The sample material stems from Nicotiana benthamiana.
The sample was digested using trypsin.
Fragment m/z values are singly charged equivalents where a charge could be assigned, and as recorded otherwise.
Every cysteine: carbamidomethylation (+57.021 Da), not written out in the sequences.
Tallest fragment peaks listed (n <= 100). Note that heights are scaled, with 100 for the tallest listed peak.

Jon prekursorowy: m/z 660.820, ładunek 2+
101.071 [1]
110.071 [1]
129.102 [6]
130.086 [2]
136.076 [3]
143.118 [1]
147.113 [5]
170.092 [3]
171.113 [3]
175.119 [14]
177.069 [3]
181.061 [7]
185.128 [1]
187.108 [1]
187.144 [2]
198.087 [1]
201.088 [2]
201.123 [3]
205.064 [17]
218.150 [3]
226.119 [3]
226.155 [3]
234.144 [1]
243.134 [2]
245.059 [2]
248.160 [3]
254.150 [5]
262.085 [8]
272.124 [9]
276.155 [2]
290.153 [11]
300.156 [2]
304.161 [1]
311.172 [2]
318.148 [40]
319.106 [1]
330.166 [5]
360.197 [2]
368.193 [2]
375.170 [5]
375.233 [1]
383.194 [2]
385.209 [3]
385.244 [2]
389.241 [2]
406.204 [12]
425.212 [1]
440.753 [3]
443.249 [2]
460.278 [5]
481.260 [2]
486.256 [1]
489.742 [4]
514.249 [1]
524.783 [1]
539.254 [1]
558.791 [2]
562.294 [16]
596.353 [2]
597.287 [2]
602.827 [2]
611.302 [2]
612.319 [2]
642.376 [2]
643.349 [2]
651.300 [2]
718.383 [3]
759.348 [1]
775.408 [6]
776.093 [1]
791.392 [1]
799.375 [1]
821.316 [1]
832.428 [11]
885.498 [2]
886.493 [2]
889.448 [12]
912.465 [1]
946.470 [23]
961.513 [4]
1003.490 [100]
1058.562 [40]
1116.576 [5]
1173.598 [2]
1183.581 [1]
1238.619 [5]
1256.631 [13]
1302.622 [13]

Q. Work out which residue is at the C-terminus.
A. The residue is arginine (R).

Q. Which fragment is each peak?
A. 175.119 -> y1; 406.204 -> y4; 562.294 -> y6; 718.383 -> y8; 775.408 -> y9; 832.428 -> y10; 889.448 -> y11; 946.470 -> y12; 1003.490 -> y13; 1116.576 -> y14; 558.791 -> y14++; 1173.598 -> y15; 205.064 -> b2; 318.148 -> b3; 375.170 -> b4; 759.348 -> b10; 643.349 -> y7-H2O; 254.150 -> b3-CH4SO; 311.172 -> b4-CH4SO; 368.193 -> b5-CH4SO; 425.212 -> b6-CH4SO; 539.254 -> b8-CH4SO; 177.069 -> a2; 290.153 -> a3; 143.118 -> internal-GI-CO; 171.113 -> internal-GI

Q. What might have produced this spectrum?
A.
* M(ox)GIGGGGGGVGVGSSR (0.99)

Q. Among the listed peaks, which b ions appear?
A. b2, b3, b4 and b10.

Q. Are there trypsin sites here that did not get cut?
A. No site was missed.

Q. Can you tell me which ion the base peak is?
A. The ion observed at m/z 1003.490 is y13. It represents the last 13 residues (GGGGGGVGVGSSR), charge 1+.

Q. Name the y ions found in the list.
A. y1, y4, y6, y8, y9, y10, y11, y12, y13, y14 and y15.